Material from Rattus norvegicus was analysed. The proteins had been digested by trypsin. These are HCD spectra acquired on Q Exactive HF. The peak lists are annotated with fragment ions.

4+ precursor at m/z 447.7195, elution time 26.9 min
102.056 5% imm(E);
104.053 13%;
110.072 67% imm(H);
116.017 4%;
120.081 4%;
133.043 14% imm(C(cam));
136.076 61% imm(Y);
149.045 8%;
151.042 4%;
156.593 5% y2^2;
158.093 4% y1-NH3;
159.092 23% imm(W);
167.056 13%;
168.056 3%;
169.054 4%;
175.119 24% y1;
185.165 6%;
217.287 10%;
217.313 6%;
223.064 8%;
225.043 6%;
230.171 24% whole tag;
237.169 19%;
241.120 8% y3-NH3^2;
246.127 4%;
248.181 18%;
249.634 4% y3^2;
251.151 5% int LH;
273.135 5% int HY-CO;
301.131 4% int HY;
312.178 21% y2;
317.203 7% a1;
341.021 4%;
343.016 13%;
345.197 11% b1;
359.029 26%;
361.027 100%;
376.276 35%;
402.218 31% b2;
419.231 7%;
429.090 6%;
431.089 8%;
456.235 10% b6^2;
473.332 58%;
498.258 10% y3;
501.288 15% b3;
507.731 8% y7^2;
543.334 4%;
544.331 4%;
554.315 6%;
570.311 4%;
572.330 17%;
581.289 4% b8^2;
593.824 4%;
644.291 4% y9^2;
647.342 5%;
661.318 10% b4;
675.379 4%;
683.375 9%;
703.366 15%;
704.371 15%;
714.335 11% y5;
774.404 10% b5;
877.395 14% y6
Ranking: {"[+229.1629]-N[+0.9840]GVC[+57.0215]LHYSEWHR": 0.99}
Theoretical neutral mass: 1786.8412 Da
Mass error: +4.3 ppm
Matched intensity: 47%
Taxon: Rattus norvegicus
Order not fixed by the main ion series: none